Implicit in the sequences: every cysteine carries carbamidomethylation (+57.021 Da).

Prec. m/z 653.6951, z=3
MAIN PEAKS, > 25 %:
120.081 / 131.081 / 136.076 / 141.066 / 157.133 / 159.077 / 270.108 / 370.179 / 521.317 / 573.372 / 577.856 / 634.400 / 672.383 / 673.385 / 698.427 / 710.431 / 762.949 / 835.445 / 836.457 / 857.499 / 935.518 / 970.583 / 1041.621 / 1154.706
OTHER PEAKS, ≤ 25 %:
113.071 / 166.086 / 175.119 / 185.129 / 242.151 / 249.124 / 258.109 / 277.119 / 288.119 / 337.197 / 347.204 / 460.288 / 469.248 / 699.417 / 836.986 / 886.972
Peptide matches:
#1 GTEFEGAIIALFHLIATR [tentative]
#2 GTEFEGAIIALFHLLATR [tentative]
Leucine and isoleucine cannot be told apart here.
Measured neutral mass: 1958.063 Da
Peak assignments under the best match:
m/z 120.081: imm. F
m/z 131.081: a2
m/z 141.066: b2-H2O
m/z 157.133: int AI-CO
m/z 159.077: b2
m/z 175.119: y1
m/z 185.129: int AI
m/z 242.151: int GAI
m/z 249.124: int EF-CO
m/z 258.109: int EGA
m/z 270.108: b3-H2O
m/z 277.119: int EF
m/z 288.119: b3
m/z 347.204: y3
m/z 460.288: y4
m/z 521.317: y9(2+)
m/z 573.372: y5
m/z 577.856: y10(2+)
m/z 634.400: y11(2+)
m/z 698.427: y13(2+)
m/z 710.431: y6
m/z 762.949: y14(2+)
m/z 857.499: y7
m/z 970.583: y8
m/z 1041.621: y9
m/z 1154.706: y10

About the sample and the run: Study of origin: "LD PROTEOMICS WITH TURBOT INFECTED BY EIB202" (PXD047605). The sample derives from Scophthalmus maximus. Sample details: material: liver lipid droplets; time: 48 hours post-injection; treatment: PBS injection (control). Proteins were cut into peptides with trypsin. How were the spectra acquired? On Q Exactive HF, using HCD.